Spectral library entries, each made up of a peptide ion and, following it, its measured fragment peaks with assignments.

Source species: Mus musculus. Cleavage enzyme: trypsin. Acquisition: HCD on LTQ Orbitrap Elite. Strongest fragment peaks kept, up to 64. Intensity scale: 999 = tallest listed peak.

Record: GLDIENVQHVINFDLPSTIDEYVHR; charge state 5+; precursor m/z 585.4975
120.081 520 F immonium
129.102 345
136.076 228 Y immonium
143.118 548 a2
147.113 92
167.081 87
171.112 196 b2
173.129 110
175.119 273 y1
178.284 684
185.165 88
187.144 112 internal TI-CO
197.128 118 internal TI-H2O
199.180 117
201.123 494 internal LD-CO
215.138 133 internal TI
227.176 106
229.118 205 internal LD
233.165 122
243.134 94 internal IE
251.151 147
261.160 155
262.118 125 internal NF
268.128 106 b3-H2O
286.139 367 b3
312.178 124 y2
371.229 111
377.143 180 internal NFD
406.204 571 y10^3
411.247 168 y3
507.753 108 y8-H2O^2
514.250 93 internal PSTID
516.757 104 y8^2
539.290 86
560.272 145 y9^2
574.311 179 y4
576.287 122
576.793 158
579.310 104
599.795 86 y10-H2O^2
608.801 999 y10^2
623.355 120
623.854 151
660.340 126
665.347 143 y11^2
679.367 119
687.875 151
688.378 235
689.372 85
703.353 235 y5
744.918 189
809.439 188
818.378 388 y6
820.410 120
859.480 98
877.437 93
931.463 131 y7
935.458 100
1032.504 181 y8
1068.513 84
1105.568 95 b10
1119.541 195 y9
1216.591 98 y10
1218.634 88 b11
Reliability: high

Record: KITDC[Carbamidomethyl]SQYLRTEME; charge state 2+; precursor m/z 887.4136
120.080 84
121.830 53
129.093 108
129.102 999
129.455 57
130.687 67
136.076 102 Y immonium
148.125 131
159.091 105
160.637 64
165.622 81
175.119 313
178.288 445
189.142 83
197.164 162
244.165 103
245.125 83
322.188 95
442.280 88
443.279 123
517.285 217
626.330 270
763.354 95
778.378 117 y6
790.908 130
807.552 162
855.450 193
864.937 108
869.454 197
877.950 405
878.926 254
941.443 160 y7
1116.110 134
1145.573 118
1146.589 153
1147.581 232
1156.529 194 y9
1201.568 141
1202.567 223
1316.550 226 y10
1431.579 126 y11
1532.641 661 y12
1645.723 122 y13
Reliability: high